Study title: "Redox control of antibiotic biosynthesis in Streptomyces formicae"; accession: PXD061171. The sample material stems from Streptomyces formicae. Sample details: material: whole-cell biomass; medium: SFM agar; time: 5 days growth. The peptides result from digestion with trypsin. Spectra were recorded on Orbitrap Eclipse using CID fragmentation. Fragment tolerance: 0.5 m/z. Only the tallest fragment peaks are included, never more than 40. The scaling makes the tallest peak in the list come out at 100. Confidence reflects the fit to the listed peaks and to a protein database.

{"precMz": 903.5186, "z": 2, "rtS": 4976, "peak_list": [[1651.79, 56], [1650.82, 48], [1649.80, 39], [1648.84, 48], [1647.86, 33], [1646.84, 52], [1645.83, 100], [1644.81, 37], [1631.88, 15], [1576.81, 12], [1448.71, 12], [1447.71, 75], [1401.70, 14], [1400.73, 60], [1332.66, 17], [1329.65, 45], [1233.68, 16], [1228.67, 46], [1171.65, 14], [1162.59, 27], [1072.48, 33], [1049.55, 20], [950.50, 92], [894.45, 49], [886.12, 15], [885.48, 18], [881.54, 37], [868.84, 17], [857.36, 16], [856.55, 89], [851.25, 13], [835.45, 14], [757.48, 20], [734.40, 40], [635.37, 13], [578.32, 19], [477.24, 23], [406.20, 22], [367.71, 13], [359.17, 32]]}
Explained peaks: 359.17 is y3 +LAR, 757.48 is y7, 856.55 is y8 +V, 1072.48 is y10 +TD, 1171.65 is y11 +V, 1228.67 is y12 +G, 1329.65 is y13 +T, 1400.73 is y14 +A, 406.20 is b1 +[+304.2071]-T, 477.24 is b2 +A, 578.32 is b3 +T, 635.37 is b4 +G, 734.40 is b5 +V, 835.45 is b6 +T, 950.50 is b7 +D, 1049.55 is b8 +V, 1162.59 is b9 +L, 1233.68 is b10 +A, 1332.66 is b11 +V, 1447.71 is b12 +D, 1631.88 is b14 +LA, 894.45 is p-H2O 2+, 857.36 is y8 iso1, 1401.70 is y14 iso1, 1448.71 is b12 iso1
Sequences that fit:
1) [+304.2071]-TATGVTDVLAVDLAR (0.99)
Modifications: a TMTpro tag on the N-terminus; Molecular formula: C72[13C]7H137N19[15N]2O26; Precursor mass error: +0.4 ppm; Explained intensity: 61%; Cleavages seen: 13 of 14; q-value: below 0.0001; Neutral mass: 1805.023 Da